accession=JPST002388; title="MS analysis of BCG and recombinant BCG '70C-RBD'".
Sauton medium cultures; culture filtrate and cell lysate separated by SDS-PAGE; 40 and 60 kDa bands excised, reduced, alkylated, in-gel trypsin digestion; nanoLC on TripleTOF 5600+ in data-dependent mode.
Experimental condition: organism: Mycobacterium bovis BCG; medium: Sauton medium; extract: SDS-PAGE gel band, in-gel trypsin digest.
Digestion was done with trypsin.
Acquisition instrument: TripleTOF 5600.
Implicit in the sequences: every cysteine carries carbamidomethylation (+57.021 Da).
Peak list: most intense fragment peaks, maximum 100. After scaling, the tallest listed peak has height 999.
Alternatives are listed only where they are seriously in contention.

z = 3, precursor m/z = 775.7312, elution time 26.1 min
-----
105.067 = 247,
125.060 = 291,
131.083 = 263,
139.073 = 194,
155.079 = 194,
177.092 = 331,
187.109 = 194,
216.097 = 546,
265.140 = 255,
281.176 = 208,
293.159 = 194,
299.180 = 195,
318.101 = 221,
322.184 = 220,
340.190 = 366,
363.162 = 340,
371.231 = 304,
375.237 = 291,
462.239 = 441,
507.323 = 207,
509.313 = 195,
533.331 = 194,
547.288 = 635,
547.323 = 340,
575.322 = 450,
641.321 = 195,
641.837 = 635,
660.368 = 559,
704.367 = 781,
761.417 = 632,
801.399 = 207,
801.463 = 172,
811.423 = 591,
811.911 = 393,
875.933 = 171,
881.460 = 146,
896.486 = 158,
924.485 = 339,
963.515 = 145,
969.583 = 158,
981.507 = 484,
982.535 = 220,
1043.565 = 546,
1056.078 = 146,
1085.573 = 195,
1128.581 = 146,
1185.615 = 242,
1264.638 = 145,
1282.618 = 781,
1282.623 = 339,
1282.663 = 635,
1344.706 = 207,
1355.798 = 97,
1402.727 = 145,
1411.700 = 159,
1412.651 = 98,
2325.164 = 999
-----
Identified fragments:
y3: 375.237
y5: 547.288
y6: 660.368
y7: 761.417
y8: 924.485
y9: 981.507
y10: 1128.581
y11: 1185.615
y12: 1282.623
y12²⁺: 641.837
y13: 1411.700
y15²⁺: 811.423
y16²⁺: 875.933
b2: 216.097
b3: 363.162
b4: 462.239
b5: 575.322
b6: 704.367
b7: 801.399
b9: 1043.565
b12: 1344.706
y5-H2O²⁺: 265.140
y6-NH3²⁺: 322.184
y9-H2O: 963.515
y12-H2O: 1264.638
b8-H2O: 896.486
a5: 547.323
prec: 2325.164
internal-IEP: 340.190
y15²⁺ iso1: 811.911
Proposed peptides:
#1 SQFVIEPLEPGFGYTLGN[+0.9840]SLR (confidence 0.98)
Modified residues: deamidation on N18
Molecular formula: C107H161N25O33
Calculated mass: 2324.1689 Da
Precursor mass error: +1.2 ppm
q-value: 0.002
Observed mass: 2324.172 Da